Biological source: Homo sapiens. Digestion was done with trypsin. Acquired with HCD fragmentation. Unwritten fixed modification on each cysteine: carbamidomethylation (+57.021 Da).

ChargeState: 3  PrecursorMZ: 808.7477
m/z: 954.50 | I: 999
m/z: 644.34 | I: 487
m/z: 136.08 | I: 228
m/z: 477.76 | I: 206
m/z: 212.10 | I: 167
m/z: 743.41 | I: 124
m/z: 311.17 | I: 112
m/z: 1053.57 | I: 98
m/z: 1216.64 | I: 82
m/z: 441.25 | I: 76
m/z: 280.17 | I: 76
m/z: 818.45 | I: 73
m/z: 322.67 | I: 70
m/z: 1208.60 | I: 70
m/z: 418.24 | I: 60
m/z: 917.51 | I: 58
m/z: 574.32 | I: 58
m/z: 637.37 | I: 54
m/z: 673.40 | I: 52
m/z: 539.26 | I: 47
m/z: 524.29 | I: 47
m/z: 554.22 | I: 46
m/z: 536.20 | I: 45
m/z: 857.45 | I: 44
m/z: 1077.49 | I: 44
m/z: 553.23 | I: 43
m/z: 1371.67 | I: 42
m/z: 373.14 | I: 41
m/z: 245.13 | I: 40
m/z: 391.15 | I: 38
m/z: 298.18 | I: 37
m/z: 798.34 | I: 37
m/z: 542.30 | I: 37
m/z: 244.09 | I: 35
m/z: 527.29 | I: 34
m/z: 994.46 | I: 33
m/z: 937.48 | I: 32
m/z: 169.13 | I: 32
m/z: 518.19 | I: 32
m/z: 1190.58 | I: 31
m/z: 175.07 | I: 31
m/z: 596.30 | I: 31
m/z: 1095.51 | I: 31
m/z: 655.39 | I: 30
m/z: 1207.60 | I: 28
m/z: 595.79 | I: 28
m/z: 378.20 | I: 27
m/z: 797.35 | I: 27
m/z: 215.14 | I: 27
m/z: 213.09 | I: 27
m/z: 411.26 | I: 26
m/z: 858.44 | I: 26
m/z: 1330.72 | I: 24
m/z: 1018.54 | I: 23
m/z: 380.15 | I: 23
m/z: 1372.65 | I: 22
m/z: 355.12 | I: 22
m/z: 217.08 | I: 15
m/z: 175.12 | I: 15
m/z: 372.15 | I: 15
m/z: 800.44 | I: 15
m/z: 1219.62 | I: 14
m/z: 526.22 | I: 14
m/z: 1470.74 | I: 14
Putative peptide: SSSQ(deam)YPFPVTLYVPNVPEGSVR
Confidence: very strong
Modifications: deamidation on Q4
Calculated mass: 2423.2009 Da
Bonds covered: 14 of 21
Source protein: Rab GTPase-activating protein 1-like (RABGAP1L, Q5R372)
Position in protein: 160-181
Protein's organism: Homo sapiens
Neutral mass: 2423.221 Da
Peak identities: y1 (175.12); y4 (418.24); y6 (644.34); y6(2+) (322.67); y7 (743.41); y8 (857.45); y9 (954.50); y9(2+) (477.76); y10 (1053.57); y10(2+) (527.29); y11 (1216.64); b2 (175.07); b4 (391.15); b5 (554.22); b7 (798.34); b9 (994.46); b10 (1095.51); b11 (1208.60); b12 (1371.67); b13 (1470.74); y9-NH3 (937.48); b3-H2O (244.09); b4-H2O (373.14); b5-H2O (536.20); b10-H2O (1077.49); b11-H2O (1190.58); a5 (526.22); int. PN (212.10); int. TL (215.14); int. SQ(deam) (217.08); int. PF (245.13); int. PVT-H2O (280.17); int. PVT (298.18); int. VPN (311.17); int. TLY (378.20); int. SQ(deam)Y (380.15); int. PVTL (411.26); int. PFPV (441.25); int. PFPVT (542.30); int. PVTLY (574.32); int. PFPVTL (655.39); int. PVTLYV (673.40); immonium Y (136.08)